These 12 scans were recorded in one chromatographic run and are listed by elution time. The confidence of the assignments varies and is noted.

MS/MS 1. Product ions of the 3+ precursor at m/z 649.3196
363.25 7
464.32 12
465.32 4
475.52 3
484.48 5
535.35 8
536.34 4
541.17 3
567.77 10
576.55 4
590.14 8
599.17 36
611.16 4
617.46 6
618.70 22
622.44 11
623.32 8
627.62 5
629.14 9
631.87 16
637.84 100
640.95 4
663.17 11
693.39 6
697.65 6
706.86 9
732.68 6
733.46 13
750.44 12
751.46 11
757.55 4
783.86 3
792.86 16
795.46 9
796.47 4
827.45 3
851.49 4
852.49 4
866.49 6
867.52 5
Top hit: [TMT6plex]-TS[Phospho]PTVATQTGASATSTR, probability 85% or [TMT6plex]-T[Phospho]SPTVATQTGASATSTR, probability 5% or [TMT6plex]-TSPT[Phospho]VATQTGASATSTR, probability 5%
Precursor mass error: +0.7 ppm; Order not shown by the fragments: T1-V5, T7-Q8, S15-R17
Assigned peaks (top candidate): b9(2+) 599.17; b14(2+) 792.86; y8 750.44; y4 464.32; b11(2+) 663.17; y6 622.44; b5 795.46; b9-18(2+) 590.14; y5 535.35; y3 363.25; b6 866.49; y7 693.39; y9 851.49; y12(2+) 576.55; y4+i 465.32; b5+i 796.47; y5+i 536.34

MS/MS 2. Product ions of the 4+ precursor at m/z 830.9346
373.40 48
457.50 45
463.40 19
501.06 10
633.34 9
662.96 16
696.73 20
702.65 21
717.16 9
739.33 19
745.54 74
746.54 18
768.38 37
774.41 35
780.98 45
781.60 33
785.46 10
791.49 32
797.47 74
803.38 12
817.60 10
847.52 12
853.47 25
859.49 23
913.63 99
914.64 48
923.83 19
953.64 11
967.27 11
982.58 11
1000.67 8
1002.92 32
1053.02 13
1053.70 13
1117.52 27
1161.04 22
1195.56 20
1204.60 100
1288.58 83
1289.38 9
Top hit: [TMT6plex]-TEIK[TMT6plex]EEEDQPSTSATQSSPAPGQSK[TMT6plex] with an M+1 precursor, probability 95%
Order not shown by the fragments: T1-D8, P10-T12, P19-A20, P21-Q23, S24-K25
Assigned peaks: b18(2+) 1204.60; y7 913.63; b20(2+) 1288.58; y5 745.54; y5(2+) 373.40; y7+i 914.64; y7(2+) 457.50; b9(2+) 780.98; b14(2+) 1002.92; b16(2+) 1117.52; b17(2+) 1161.04; b12(2+) 923.83; y2 463.40; y5+i 746.54; b15(2+) 1053.02; y8-18 982.58; b13(2+) 967.27; y8(2+) 501.06; b8(2+) 717.16; y8 1000.67

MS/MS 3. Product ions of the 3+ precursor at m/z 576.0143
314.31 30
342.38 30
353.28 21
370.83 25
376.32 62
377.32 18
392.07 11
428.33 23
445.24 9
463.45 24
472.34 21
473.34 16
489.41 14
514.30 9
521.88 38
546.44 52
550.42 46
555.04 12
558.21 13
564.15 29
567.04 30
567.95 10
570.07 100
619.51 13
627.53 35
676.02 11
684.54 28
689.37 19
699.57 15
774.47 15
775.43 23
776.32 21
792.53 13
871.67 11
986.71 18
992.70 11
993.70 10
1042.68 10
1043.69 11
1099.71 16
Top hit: [TMT6plex]-LLATATAN[Deamidated]GHGLK[TMT6plex], probability 95%
Precursor mass error: +1.2 ppm; Order not shown by the fragments: L1-A5, T6-A7
Assigned peaks: prec-18(3+) 570.07; y1 376.32; y3 546.44; y4(2+) 342.38; y5(2+) 370.83; y6(2+) or a2 428.33; y2-17 472.34; b8 986.71; y1+i 377.32; b5 699.57; y2 489.41; b11(2+) 619.51; b7 871.67; b6-18(2+) 392.07; b12(2+) 676.02; b9 1043.69; y8(2+) 514.30

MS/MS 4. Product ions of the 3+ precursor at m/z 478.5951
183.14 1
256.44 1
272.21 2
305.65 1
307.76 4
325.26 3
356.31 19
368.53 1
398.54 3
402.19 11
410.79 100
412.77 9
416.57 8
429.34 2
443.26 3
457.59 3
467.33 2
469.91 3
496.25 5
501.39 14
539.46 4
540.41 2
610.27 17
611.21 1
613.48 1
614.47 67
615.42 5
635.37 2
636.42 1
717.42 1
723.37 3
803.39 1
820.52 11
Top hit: [TMT6plex]-TAVIPINGS[Phospho]PR, probability 95%
Precursor mass error: -0.5 ppm; Order not shown by the fragments: T1-V3, G8-S9, P10-R11
Assigned peaks: y7(2+) 410.79; b4 614.47; b5(2+) 356.31; y5 610.27; b3 501.39; y7 820.52; b6(2+) 412.77; y4 496.25; b4+i 615.42; b4(2+) 307.76; b7(2+) 469.91; y6 723.37; y8(2+) 467.33; y2 272.21; y5+i 611.21

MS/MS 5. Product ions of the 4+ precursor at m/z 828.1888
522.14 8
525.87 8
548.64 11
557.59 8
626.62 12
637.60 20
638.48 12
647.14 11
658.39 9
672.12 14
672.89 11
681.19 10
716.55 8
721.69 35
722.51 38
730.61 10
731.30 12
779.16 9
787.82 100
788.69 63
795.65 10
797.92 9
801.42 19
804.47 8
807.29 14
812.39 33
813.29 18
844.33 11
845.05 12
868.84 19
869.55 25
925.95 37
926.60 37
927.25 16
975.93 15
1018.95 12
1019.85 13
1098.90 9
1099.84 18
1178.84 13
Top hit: [TMT6plex]-VETVHC[Carbamidomethyl]SAC[Carbamidomethyl]SVYIPALHSSVQQHLK[TMT6plex] with an M+1 precursor, probability 80%
Assigned peaks: y12(2+) 787.82; y14(2+) 925.95; b9(2+) 637.60; b13(2+) 868.84; y3 626.62; y16(2+) 1018.95; y13(2+) 844.33; y9(2+) 647.14; b11(2+) 730.61; b5 795.65; y17(2+) 1098.90; b4 658.39

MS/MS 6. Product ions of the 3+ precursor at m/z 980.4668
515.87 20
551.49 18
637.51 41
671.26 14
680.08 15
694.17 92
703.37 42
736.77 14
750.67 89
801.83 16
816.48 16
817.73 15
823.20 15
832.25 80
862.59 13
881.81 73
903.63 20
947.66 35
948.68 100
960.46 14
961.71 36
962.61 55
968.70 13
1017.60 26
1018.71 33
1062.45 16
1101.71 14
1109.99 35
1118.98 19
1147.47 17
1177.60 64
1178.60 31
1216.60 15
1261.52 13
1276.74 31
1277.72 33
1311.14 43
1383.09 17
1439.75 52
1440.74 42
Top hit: [TMT6plex]-C[Carbamidomethyl]SHGMVEAN[Deamidated]GLIYVC[Carbamidomethyl]GGSLGNNVSGR with an M+1 precursor, probability 90%
Order not shown by the fragments: C1-G4, M5-E7, V23-G25
Assigned peaks: b11(2+) 694.17; b12(2+) 750.67; b13(2+) 832.25; b14(2+) 881.81; y12 1177.60; y14 1439.75; y7 703.37; y14+i 1440.74; b10(2+) 637.51; b15(2+) 961.71; b17(2+) 1018.71; y12+i 1178.60; y13 1276.74; y11 1017.60; y9 903.63; b7(2+) 515.87; b19(2+) 1118.98; b8(2+) 551.49; b25(2+) 1383.09; b20(2+) 1147.47; b18(2+) 1062.45; y8 816.48; b13-18(2+) 823.20; b9 1216.60; b4 671.26; b8 1101.71; y10 960.46; b22(2+) 1261.52

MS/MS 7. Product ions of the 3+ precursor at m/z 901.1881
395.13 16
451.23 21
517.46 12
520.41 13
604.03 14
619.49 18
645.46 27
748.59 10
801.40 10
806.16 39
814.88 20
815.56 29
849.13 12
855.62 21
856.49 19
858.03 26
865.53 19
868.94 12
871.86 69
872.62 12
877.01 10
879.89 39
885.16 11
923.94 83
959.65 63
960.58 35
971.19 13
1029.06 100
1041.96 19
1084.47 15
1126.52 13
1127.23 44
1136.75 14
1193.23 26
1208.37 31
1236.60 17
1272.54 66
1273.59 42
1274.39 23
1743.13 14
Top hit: [TMT6plex]-SLSQPLPPRPSPAALPGGEVSGK[TMT6plex] with an M+1 precursor, probability 90%
Order not shown by the fragments: S1-S3, P5-L6, P7-A14, P16-E19, S21-K23
Assigned peaks: y19(2+) 1029.06; y17(2+) 923.94; b15(2+) 871.86; y8 959.65; y21-18(2+) 1127.23; b14-18(2+) 806.16; y8+i 960.58; b4 645.46; b6 855.62; b14(2+) 814.88; b19(2+) 1041.96; y4 619.49; y3 520.41; y18-18(2+) 971.19; b3 517.46; y5 or y14(2+) 748.59

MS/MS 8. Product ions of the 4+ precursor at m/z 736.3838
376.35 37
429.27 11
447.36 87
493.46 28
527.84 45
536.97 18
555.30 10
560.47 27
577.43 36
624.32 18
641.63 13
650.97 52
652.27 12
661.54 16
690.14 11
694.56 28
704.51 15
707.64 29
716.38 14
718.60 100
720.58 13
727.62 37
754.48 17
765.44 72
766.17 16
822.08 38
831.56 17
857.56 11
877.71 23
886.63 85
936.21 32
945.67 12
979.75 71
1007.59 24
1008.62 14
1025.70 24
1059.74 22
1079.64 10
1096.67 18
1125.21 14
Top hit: [TMT6plex]-LHTIYQSVELPETHQM[Oxidation]LLQTC[Carbamidomethyl]R, probability 90%
Precursor mass error: +2.3 ppm; Order not shown by the fragments: L1-I4, P11-E12, T13-M16, L17-R22
Assigned peaks: b16(3+) 718.60; y14(2+) 886.63; y12(2+) 765.44; y16(2+) 979.75; b9(2+) 650.97; y13(2+) 822.08; y15(2+) 936.21; b10(2+) 707.64; b6(2+) 493.46; b4 694.56; b7(2+) 536.97; y10(2+) 652.27; b5(2+) 429.27; b5 857.56

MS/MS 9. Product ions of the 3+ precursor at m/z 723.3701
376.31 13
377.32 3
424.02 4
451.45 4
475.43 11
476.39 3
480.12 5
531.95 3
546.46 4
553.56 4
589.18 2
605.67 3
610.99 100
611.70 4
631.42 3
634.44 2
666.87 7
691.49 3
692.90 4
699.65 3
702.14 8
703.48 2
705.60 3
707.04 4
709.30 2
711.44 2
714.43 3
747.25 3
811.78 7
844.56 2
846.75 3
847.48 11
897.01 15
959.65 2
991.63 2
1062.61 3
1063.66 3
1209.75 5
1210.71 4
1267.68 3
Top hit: [TMT6plex]-EN[Deamidated]IEEFAM[Oxidation]GPEEAVK[TMT6plex], probability 60% or [TMT6plex]-ENIEEFAM[Oxidation]GPEEAVK[TMT6plex] with an M+1 precursor, probability 30%
Assigned peaks (top candidate): y1 376.31; b13(2+) 847.48; y2 475.43; y6(2+) 451.45; y3 546.46; y8(2+) 553.56; b9 1267.68; y2+i 476.39; y1+i 377.32; b9(2+) 634.44

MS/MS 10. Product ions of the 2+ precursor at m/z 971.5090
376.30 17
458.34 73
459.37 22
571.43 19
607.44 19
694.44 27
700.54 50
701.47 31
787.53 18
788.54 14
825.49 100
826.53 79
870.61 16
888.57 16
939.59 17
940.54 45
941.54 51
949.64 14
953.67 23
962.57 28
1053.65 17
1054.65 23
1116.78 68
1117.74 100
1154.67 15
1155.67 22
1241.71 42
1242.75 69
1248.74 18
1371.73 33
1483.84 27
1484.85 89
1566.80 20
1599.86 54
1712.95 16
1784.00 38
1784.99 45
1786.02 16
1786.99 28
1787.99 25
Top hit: [TMT6plex]-IDLESTIDMSC[Carbamidomethyl]AK[TMT6plex] with an M+1 precursor, probability 99%
Order not shown by the fragments: I1-D2, C11-A12
Assigned peaks: y5 825.49; b2 458.34; b8 1116.78; b4 700.54; y6 940.54; y9 1241.71; y4 694.44; y11 1483.84; b2+i 459.37; b3 571.43; y3 607.44; b5 787.53; y1 376.30; y7 1053.65; b6 888.57; b6-18 870.61; y8 1154.67

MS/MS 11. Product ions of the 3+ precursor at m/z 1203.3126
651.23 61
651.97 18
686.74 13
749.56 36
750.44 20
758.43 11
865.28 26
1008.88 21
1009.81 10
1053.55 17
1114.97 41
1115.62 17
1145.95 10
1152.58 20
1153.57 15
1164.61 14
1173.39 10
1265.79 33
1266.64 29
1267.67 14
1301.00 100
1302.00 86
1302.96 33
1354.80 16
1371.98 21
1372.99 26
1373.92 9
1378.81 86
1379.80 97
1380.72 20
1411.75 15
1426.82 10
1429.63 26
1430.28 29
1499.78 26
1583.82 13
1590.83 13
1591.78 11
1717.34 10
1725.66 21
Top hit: [TMT6plex]-TTGMSQSTELLPDATDEEVAPPK[TMT6plex]PPLPGIR with an M+2 precursor, probability 90%
Order not shown by the fragments: T1-E9, P12-D13, A14-D16, E17-V19, P21-K23, P24-R30
Assigned peaks: y10 1301.00; b11 1378.81; y10+i 1302.00; y10(2+) 651.23; y19(2+) 1114.97; y7 749.56; b10 1265.79; b10+i 1266.64; y14(2+) 865.28; b23(2+) 1429.63; y11 1371.98; y17(2+) 1008.88; b9 1152.58; y7+i 750.44; b9+i 1153.57; b13 1590.83; y11(2+) 686.74; b13+i 1591.78

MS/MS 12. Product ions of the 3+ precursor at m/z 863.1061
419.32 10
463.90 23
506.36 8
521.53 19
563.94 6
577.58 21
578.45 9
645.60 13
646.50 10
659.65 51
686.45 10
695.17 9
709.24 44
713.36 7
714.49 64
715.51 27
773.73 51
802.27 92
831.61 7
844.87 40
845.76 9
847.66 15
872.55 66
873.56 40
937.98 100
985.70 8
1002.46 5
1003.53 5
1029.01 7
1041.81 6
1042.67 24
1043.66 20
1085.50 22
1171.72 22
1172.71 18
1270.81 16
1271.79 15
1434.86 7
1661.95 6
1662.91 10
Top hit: [TMT6plex]-FEAHPN[Deamidated]DLYVEGLPENIPFR, probability 90%
Precursor mass error: +0.3 ppm; Order not shown by the fragments: F1-E2, A3-H4, P5-N6, L8-Y9, P14-E15, N16-I17, P18-R20
Assigned peaks: b12(2+) 802.27; y7 872.55; b4 714.49; b11(2+) 773.73; b9(2+) 659.65; b10(2+) 709.24; y7+i 873.56; b4+i 715.51; y9 1042.67; b6(2+) 463.90; y10 1171.72; b17(2+) 1085.50; y10-18(2+) or b3 577.58; y9+i 1043.66; b7(2+) 521.53; y10+i 1172.71; y11 1270.81; y11+i 1271.79; a4 686.45; y3 419.32; y5 646.50; y18(3+) 695.17; b2 506.36; y8 985.70; y14(2+) 831.61; y14 1661.95; y18(2+) 1041.81

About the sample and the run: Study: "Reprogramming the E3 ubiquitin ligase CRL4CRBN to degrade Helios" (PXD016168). The biological source of the sample is Homo sapiens. Recorded for this sample: run type: fraction series; strain: Jurkat; material: cells; health: T-cell acute lymphoblastic leukemia cell line; time: 4 hours; tmt channels: vehicle (DMSO) x3, ALV1 1 µM, ALV2 1 µM; fraction: 18. Proteolytic enzyme: trypsin. Instrument: Orbitrap Fusion Lumos; fragmentation: CID. Low-resolution MS/MS; allow 0.5 m/z on fragment masses.